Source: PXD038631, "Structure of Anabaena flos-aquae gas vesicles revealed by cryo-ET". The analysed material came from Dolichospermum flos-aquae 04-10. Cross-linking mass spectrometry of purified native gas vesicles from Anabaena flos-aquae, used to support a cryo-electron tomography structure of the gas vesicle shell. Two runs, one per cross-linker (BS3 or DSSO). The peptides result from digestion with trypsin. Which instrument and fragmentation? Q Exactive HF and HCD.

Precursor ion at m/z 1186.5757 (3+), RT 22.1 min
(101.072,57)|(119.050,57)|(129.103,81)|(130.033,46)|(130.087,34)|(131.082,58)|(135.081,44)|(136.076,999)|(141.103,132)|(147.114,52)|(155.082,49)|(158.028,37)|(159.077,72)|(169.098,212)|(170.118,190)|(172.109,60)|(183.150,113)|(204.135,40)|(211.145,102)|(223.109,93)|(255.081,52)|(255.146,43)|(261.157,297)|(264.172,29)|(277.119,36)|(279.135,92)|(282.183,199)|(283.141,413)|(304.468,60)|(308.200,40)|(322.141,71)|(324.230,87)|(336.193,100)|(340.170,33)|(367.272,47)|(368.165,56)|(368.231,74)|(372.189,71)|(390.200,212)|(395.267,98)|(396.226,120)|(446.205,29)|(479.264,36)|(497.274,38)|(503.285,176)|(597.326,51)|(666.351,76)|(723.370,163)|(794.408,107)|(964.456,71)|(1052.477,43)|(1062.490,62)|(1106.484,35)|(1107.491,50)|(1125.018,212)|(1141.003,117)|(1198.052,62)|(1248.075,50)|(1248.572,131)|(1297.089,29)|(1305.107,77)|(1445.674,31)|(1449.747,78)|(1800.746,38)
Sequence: CLKAPILSDSSCKSAYPGQITSNM[+15.9949]FCAGYLEGGK as its M+2 isotope - 50%; or CLKAPILSDSSCKSAYP[+15.9949]GQITSNMFCAGYLEGGK as its M+2 isotope - 5%
Neutral mass: 3556.705 Da (M+2 peak)
Assigned peaks for the first candidate:
m/z 136.076: immonium Y
m/z 283.141: int(PGQ)
m/z 261.157: y3
m/z 390.200: y4
m/z 282.183: int(API)
m/z 503.285: y5
m/z 723.370: y7
m/z 396.226: int(PGQI)
m/z 794.408: y8
m/z 395.267: int(APIL)
m/z 324.230: int(PIL)
m/z 129.103: y1-H2O
m/z 666.351: y6
m/z 372.189: y4-H2O
m/z 322.141: int(SAY)
m/z 131.082: y3^2
m/z 101.072: immonium Q
m/z 147.114: y1
m/z 204.135: y2
m/z 497.274: int(PGQIT)
m/z 130.087: y1-NH3
m/z 1445.674: b28^2
m/z 446.205: int(YPGQ)